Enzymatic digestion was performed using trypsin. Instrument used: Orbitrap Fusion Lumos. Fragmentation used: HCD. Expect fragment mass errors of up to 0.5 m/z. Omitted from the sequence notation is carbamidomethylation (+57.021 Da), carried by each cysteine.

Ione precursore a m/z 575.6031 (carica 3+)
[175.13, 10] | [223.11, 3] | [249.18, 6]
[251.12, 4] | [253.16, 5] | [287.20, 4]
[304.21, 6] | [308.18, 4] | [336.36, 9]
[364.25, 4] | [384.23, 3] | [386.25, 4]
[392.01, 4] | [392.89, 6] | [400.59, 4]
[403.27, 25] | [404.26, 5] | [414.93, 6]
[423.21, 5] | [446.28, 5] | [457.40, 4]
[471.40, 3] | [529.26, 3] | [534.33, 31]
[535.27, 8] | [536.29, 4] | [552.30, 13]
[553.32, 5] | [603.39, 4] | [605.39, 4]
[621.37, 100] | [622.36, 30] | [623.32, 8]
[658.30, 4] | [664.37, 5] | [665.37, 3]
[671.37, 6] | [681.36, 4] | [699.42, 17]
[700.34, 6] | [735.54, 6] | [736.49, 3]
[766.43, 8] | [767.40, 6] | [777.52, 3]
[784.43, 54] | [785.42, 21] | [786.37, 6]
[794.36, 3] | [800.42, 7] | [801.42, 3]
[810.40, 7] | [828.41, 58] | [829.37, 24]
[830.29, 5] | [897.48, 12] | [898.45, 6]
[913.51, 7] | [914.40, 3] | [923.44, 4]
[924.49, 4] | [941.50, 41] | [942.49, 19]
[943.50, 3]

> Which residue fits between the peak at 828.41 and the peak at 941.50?
Taking the difference yields 113.09, in agreement with leucine or isoleucine (L/I), residue mass 113.08.

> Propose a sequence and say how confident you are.
#1 GLHDEFELYSMVER, firm

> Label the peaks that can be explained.
y5	621.37
b7	828.41
y6	784.43
b8	941.50
y4	534.33
y5+i	622.36
y3	403.27
b7+i	829.37
y6+i	785.42
b8+i	942.49
b6	699.42
b5	552.30
y7	897.48
y1	175.13
y4+i	535.27
y6-H2O	766.43
b7-H2O	810.40
y7+i	898.45
y2	304.21
b5+i	553.32
y3+i	404.26
b4	423.21
y2-NH3	287.20
b6-H2O	681.36
b8-H2O	923.44
b3	308.18
y5-H2O	603.39
y3-NH3	386.25
b8²⁺	471.40

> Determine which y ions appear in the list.
y1, y2, y3, y4, y5, y6 and y7.

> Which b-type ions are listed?
b3, b4, b5, b6, b7 and b8.

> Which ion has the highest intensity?
m/z 621.37: y5, the last 5 residues (SMVER), charge 1+.